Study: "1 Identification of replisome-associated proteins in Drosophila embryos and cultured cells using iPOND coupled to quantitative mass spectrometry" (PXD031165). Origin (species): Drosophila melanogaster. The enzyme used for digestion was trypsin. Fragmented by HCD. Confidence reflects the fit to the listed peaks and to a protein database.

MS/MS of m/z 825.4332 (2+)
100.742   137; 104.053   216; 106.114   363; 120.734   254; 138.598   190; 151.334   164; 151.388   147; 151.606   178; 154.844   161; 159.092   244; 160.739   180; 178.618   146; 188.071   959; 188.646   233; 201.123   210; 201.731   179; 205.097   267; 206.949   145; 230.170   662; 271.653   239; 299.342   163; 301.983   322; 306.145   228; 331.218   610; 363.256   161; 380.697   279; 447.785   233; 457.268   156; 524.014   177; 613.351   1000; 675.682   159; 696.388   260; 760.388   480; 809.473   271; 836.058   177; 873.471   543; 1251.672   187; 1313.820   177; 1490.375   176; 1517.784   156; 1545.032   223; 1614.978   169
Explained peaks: {"imm. M": 104.053, "imm. W": 159.092, "y1": 205.097, "intact tag": 230.170, "y2": 306.145, "b1": 331.218, "b4": 613.351, "b5-CH4SO": 696.388, "b5": 760.388, "b6-CH4SO": 809.473, "b6": 873.471}
Peptide candidates:
  [+229.1629]-TPGQM[+15.9949]LIAGMVTW (prob. 98%)
Formula: C71[13C]4H121N16[15N]O20S2
Error: -0.1 ppm
Bonds covered: 6 of 12
Species: Drosophila melanogaster
Observed mass: 1648.852 Da
Order not fixed by the main ion series: P2-Q4, I7-V11